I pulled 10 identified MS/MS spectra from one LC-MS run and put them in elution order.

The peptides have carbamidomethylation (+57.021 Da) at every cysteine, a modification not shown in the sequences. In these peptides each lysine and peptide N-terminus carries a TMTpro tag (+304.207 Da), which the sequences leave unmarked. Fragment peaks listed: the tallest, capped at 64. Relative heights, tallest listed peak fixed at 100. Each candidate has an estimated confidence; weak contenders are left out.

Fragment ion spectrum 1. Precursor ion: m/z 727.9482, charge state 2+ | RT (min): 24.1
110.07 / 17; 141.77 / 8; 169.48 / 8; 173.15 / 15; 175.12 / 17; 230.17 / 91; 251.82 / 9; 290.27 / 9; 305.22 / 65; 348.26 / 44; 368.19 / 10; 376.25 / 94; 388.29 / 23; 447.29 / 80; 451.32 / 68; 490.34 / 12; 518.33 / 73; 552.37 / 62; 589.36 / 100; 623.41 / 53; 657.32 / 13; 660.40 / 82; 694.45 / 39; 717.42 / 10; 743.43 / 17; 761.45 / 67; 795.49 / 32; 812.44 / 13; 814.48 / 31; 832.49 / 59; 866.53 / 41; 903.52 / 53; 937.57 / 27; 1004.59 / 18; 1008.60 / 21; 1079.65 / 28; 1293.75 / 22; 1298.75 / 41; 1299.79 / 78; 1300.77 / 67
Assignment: AAAAATAATK
Est. probability: 0.99
Mass error: +4.7 ppm
Protein match: Very-long-chain (3R)-3-hydroxyacyl-CoA dehydratase 2 (Hacd2, Q9D3B1)
Precursor neutral mass: 1453.882 Da
Order not fixed by the main ion series: none
Ion assignments: 305.22 = intact tag; 348.26 = a1+; 376.25 = b1+; 447.29 = b2+; 451.32 = y1+; 518.33 = b3+; 552.37 = y2+; 589.36 = b4+; 623.41 = y3+; 660.40 = b5+; 694.45 = y4+; 743.43 = b6-H2O+; 761.45 = b6+; 795.49 = y5+; 814.48 = b7-H2O+; 832.49 = b7+; 866.53 = y6+; 903.52 = b8+; 937.57 = y7+; 1008.60 = y8+; 1079.65 = y9+

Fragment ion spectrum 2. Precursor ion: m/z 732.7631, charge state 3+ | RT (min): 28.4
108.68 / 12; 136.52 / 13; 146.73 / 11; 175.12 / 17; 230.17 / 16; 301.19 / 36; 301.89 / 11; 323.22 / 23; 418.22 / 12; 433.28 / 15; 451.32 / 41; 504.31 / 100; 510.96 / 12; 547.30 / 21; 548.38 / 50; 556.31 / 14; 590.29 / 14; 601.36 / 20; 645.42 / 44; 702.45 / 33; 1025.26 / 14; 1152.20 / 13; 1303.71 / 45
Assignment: QAPPPSQTLAAQGPPK
Est. probability: 0.90
Mass error: +5.2 ppm
Protein match: Protein piccolo (Pclo, Q9QYX7)
Precursor neutral mass: 2195.267 Da
Order not fixed by the main ion series: P4-Q12
Ion assignments: 323.22 = y3++; 433.28 = b1+; 451.32 = y1+; 504.31 = b2+; 548.38 = y2+; 601.36 = b3+; 645.42 = y3+; 702.45 = y4+

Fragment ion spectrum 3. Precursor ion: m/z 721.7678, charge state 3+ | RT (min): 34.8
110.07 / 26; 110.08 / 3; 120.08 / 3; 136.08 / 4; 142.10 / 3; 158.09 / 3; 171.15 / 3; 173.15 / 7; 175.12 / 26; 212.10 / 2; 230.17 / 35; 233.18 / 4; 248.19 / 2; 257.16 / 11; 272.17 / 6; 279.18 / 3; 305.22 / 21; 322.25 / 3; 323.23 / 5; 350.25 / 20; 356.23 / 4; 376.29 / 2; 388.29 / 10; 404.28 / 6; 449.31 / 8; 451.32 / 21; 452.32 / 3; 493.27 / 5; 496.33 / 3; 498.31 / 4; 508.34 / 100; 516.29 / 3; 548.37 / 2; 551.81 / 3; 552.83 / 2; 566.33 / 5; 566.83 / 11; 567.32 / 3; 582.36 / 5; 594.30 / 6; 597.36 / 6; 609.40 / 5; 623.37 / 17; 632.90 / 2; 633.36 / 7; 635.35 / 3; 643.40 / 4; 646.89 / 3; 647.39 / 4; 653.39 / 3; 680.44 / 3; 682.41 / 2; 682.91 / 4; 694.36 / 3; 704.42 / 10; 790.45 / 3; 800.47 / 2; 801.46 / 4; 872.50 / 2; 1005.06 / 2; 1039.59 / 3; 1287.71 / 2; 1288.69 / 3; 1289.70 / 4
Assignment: VKNENVAFAMK
Est. probability: 0.90
Mass error: +5.2 ppm
Protein match: cGMP-dependent protein kinase 2 (Prkg2, Q61410)
Precursor neutral mass: 2162.282 Da
Order not fixed by the main ion series: K2-N5
Ion assignments: 120.08 = immonium F; 305.22 = intact tag; 376.29 = a1+; 404.28 = b1+; 451.32 = y1+; 582.36 = y2+; 597.36 = b5++; 646.89 = b6++; 647.39 = b6++ iso1; 653.39 = y3+; 682.41 = b7++; 682.91 = b7++ iso1; 800.47 = y4+

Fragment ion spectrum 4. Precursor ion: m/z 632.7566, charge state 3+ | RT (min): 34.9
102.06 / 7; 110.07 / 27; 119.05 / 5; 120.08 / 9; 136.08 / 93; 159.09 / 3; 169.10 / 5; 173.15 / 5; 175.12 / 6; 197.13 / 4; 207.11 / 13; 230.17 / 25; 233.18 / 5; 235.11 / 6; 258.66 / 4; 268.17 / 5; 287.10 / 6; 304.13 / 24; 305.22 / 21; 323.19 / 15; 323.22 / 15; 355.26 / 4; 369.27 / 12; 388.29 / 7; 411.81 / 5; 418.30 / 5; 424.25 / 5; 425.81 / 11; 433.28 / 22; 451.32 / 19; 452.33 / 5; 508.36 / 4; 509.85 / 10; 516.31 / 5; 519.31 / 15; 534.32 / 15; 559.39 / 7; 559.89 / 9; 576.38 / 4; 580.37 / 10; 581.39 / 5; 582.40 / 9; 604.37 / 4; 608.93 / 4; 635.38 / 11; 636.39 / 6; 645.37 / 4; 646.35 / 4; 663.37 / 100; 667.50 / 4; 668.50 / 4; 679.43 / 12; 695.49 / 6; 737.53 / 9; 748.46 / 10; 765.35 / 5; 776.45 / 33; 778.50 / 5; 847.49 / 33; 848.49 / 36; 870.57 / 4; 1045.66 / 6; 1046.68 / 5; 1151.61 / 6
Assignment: KLLGPISQK
Est. probability: 0.85
Other possibilities: anything else (0.15)
Mass error: +4.7 ppm
Protein match: Histone deacetylase 5 (Hdac5, Q9Z2V6)
Precursor neutral mass: 1895.248 Da
Order not fixed by the main ion series: L3-P5, I6-Q8
Ion assignments: 305.22 = intact tag; 369.27 = b1++; 425.81 = b2++; 451.32 = y1+; 559.39 = b5++; 559.89 = b5++ iso1; 580.37 = y8++; 737.53 = b1+

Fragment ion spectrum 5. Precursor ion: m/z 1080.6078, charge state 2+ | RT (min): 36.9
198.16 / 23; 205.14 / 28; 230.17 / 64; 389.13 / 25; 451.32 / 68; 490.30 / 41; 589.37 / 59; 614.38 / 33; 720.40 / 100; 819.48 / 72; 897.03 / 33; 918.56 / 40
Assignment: GQVMVVQNASVEYK
Est. probability: 0.90
Mass error: +4.8 ppm
Protein match: Protein piccolo (Pclo, Q9QYX7)
Precursor neutral mass: 2159.201 Da
Order not fixed by the main ion series: G1-Q2, V6-E12
Ion assignments: 451.32 = y1+; 490.30 = b2+; 589.37 = b3+; 614.38 = y2+; 720.40 = b4+; 819.48 = b5+

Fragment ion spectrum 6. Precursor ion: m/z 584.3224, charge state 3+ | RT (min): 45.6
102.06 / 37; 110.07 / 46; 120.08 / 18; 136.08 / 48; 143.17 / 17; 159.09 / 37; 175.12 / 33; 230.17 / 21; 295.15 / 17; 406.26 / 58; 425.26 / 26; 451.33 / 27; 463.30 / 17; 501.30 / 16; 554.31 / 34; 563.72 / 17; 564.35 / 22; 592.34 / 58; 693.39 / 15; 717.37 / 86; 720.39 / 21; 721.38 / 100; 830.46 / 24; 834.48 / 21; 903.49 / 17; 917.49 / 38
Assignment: TWELSLYELHR
Est. probability: 0.99
Mass error: +4.5 ppm
Protein match: E3 ubiquitin-protein ligase RING1 (Ring1, O35730)
Precursor neutral mass: 1749.945 Da
Order not fixed by the main ion series: L9-H10
Ion assignments: 102.06 = immonium E; 110.07 = immonium H; 136.08 = immonium Y; 159.09 = immonium W; 175.12 = y1+; 295.15 = y2-NH3+; 406.26 = b1+; 425.26 = y3+; 554.31 = y4+; 564.35 = a2+; 592.34 = b2+; 693.39 = a3+; 717.37 = y5+; 721.38 = b3+; 830.46 = y6+; 834.48 = b4+; 903.49 = b5-H2O+; 917.49 = y7+

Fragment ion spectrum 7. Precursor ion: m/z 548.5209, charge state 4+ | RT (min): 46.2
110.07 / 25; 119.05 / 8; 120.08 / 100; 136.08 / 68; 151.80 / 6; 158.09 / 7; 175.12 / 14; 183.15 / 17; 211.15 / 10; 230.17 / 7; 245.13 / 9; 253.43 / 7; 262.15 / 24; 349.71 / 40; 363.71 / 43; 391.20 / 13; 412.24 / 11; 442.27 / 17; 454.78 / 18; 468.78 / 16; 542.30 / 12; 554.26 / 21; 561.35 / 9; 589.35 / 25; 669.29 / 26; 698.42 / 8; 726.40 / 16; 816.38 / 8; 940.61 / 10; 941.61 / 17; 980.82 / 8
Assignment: HFHPLFEYFDYESR
Est. probability: 0.99
Mass error: +2.3 ppm
Protein match: Vacuolar protein sorting-associated protein 35 (Vps35, Q9EQH3)
Precursor neutral mass: 2190.054 Da
Order not fixed by the main ion series: E7-F9
Ion assignments: 110.07 = immonium H; 120.08 = immonium F; 136.08 = immonium Y; 158.09 = y1-NH3+; 175.12 = y1+; 183.15 = internal PL-CO; 211.15 = internal PL; 245.13 = y2-NH3+; 262.15 = y2+; 363.71 = b3++; 391.20 = y3+; 412.24 = b4++; 442.27 = b1+; 468.78 = b5++; 542.30 = b6++; 554.26 = y4+; 561.35 = a2+; 589.35 = b2+; 669.29 = y5+; 698.42 = a3+; 726.40 = b3+

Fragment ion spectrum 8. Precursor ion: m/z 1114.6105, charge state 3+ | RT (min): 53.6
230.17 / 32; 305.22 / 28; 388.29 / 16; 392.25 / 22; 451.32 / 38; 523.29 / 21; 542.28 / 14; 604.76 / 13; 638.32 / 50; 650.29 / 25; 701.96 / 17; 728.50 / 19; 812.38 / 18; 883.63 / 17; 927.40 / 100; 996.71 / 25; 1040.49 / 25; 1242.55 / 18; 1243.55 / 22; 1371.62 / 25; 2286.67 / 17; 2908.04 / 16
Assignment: SMDSSDLSDGAVTLQEYLELKK
Est. probability: 0.90
Mass error: +6.1 ppm
Protein match: ARF GTPase-activating protein GIT1 (Git1, Q68FF6)
Precursor neutral mass: 3340.810 Da
Order not fixed by the main ion series: S8-D9, G10-E19
Ion assignments: 305.22 = intact tag; 392.25 = b1+; 451.32 = y1+; 523.29 = b2+; 638.32 = b3+; 812.38 = b5+; 883.63 = y2+; 927.40 = b6+; 996.71 = y3+; 1040.49 = b7+; 1242.55 = b9+; 1243.55 = b9+ iso1

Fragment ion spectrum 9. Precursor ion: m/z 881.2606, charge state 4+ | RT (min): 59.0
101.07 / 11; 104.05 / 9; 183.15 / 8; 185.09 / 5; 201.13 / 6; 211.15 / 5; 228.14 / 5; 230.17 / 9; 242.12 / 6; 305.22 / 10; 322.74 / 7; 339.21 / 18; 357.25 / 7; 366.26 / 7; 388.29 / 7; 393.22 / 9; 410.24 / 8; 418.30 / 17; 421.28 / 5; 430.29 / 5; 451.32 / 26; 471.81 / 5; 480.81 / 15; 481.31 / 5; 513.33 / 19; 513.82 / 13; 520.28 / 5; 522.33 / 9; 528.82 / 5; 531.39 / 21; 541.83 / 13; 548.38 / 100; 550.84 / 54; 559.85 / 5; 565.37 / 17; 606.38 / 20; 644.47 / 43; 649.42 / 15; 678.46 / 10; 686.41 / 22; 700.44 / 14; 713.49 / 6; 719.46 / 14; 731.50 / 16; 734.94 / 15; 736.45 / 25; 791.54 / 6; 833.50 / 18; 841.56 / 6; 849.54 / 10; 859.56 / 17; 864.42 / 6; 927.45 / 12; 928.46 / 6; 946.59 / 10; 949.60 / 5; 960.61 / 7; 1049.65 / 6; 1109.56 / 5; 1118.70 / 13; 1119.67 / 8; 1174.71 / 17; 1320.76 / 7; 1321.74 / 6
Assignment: ILLSQTTGMAIPLQASSLDDISLLSTPK
Est. probability: 0.90
Mass error: +6.0 ppm
Protein match: Nucleoprotein TPR (Tpr, F6ZDS4)
Precursor neutral mass: 3521.013 Da
Order not fixed by the main ion series: T7-A10, I11-I21, S22-L23
Ion assignments: 101.07 = immonium Q; 104.05 = immonium M; 305.22 = intact tag; 339.21 = internal PLQ; 410.24 = internal PLQA; 418.30 = b1+; 451.32 = y1+; 531.39 = b2+; 548.38 = y2+; 644.47 = b3+; 649.42 = y3+; 713.49 = b4-H2O+; 731.50 = b4+; 736.45 = y4+; 841.56 = b5-H2O+; 849.54 = y5+; 859.56 = b5+; 960.61 = b6+; 1049.65 = y7+; 1320.76 = b10+
Further peaks fit a co-eluting peptide: STIINLLDPPPEVSALINK, 3+, precursor 881.53. Ions: 565.37 = y2+; 606.38 = b3+; 678.46 = y3+; 719.46 = b4+; 833.50 = b5+; 946.59 = b6+; 1174.71 = b8+

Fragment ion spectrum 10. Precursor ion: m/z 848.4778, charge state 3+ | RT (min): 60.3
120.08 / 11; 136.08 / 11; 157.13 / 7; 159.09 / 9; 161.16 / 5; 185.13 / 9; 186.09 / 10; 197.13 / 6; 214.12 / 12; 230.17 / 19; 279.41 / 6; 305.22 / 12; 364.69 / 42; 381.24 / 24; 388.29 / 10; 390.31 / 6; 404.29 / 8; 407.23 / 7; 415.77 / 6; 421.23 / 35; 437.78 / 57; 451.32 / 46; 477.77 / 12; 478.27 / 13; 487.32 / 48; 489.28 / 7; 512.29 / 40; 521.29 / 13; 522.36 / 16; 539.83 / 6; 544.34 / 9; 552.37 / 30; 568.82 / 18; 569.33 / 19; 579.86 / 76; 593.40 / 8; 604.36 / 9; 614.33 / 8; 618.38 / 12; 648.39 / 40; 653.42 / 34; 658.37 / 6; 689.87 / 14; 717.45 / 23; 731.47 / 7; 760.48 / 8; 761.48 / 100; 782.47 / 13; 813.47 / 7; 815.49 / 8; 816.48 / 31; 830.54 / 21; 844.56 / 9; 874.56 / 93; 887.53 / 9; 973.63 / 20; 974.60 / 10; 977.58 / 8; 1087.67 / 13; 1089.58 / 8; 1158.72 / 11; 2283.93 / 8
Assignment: ALDLLM[+15.9949]ESNAIIQSMAAK
Est. probability: 0.90
Mass error: +4.7 ppm
Protein match: 2-amino-3-ketobutyrate coenzyme A ligase, mitochondrial (Gcat, O88986)
Precursor neutral mass: 2542.412 Da
Order not fixed by the main ion series: A1-D3, E7-M15
Ion assignments: 305.22 = intact tag; 451.32 = y1+; 522.36 = y2+; 593.40 = y3+; 604.36 = b3+; 717.45 = b4+; 830.54 = b5+; 977.58 = b6+
Further peaks fit a co-eluting peptide: TLELLVNAIAINSAYTTK, 3+, precursor 848.50. Ions: 552.37 = y2+; 648.39 = b3+; 653.42 = y3+; 761.48 = b4+; 816.48 = y4+; 874.56 = b5+; 973.63 = b6+; 1087.67 = b7+

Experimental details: The sample was obtained from Mus musculus. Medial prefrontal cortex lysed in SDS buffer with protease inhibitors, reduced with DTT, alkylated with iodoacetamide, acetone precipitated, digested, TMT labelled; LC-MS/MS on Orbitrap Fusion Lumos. Conditions of this sample: material: medial prefrontal cortex. The peptides result from digestion with trypsin. The experiment used Orbitrap Fusion Lumos as its mass spectrometer.